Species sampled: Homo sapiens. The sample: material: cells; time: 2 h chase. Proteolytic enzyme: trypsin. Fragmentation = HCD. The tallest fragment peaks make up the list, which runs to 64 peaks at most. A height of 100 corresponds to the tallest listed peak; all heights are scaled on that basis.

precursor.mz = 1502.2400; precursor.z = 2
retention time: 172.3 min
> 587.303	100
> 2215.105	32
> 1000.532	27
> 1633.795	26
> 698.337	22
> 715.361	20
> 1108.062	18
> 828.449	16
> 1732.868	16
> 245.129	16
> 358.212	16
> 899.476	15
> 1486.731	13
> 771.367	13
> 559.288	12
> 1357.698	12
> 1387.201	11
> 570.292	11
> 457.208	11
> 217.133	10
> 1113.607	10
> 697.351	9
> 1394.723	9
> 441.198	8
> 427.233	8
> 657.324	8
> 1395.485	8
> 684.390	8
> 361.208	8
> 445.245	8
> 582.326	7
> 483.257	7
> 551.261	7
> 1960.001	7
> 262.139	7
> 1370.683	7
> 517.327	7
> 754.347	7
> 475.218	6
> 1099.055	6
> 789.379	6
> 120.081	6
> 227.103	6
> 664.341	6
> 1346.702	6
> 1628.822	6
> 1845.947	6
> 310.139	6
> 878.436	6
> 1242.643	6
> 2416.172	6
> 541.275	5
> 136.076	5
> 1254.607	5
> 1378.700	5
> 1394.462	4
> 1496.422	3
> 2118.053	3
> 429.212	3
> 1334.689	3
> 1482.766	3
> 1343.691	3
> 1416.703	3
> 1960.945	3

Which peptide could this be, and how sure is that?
{"ETPFLSNPGTNLVFEDEITALQPEVDK": 0.99}

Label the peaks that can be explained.
120.081 (imm. F) | 217.133 (int(PF-CO)) | 227.103 (int(PE)) | 245.129 (int(PF)) | 262.139 (y2) | 310.139 (b3-H2O) | 358.212 (int(PFL)) | 361.208 (y3) | 441.198 (int(PEVD)) | 445.245 (int(PFLS)) | 457.208 (b4-H2O) | 475.218 (b4) | 483.257 (int(PGTNL)) | 559.288 (int(PFLSN)) | 570.292 (b5-H2O) | 582.326 (int(PGTNLV)) | 587.303 (y5) | 657.324 (b6-H2O) | 697.351 (y6-H2O) | 698.337 (y6-NH3) | 715.361 (y6) | 771.367 (b7-H2O) | 789.379 (b7) | 828.449 (y7) | 899.476 (y8) | 1000.532 (y9) | 1099.055 (y20-H2O 2+) | 1108.062 (y20 2+) | 1113.607 (y10) | 1242.643 (y11) | 1254.607 (b12-NH3) | 1357.698 (y12) | 1370.683 (b13) | 1378.700 (y25-NH3 2+) | 1387.201 (y25 2+) | 1486.731 (y13) | 1628.822 (b15-H2O) | 1633.795 (y14) | 1732.868 (y15) | 1845.947 (y16) | 1960.001 (y17) | 2118.053 (y19) | 2215.105 (y20) | 2416.172 (y22)

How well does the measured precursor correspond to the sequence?
The mass error is -3.5 ppm, as the calculated m/z is 1502.2453.

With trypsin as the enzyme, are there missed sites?
None present.

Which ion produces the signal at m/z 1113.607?
m/z 1113.607 is identified as y10, representing the last 10 residues (ITALQPEVDK), charge 1+.

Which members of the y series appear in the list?
y2, y3, y5, y6, y7, y8, y9, y10, y11, y12, y13, y14, y15, y16, y17, y19, y20, y22 and y25.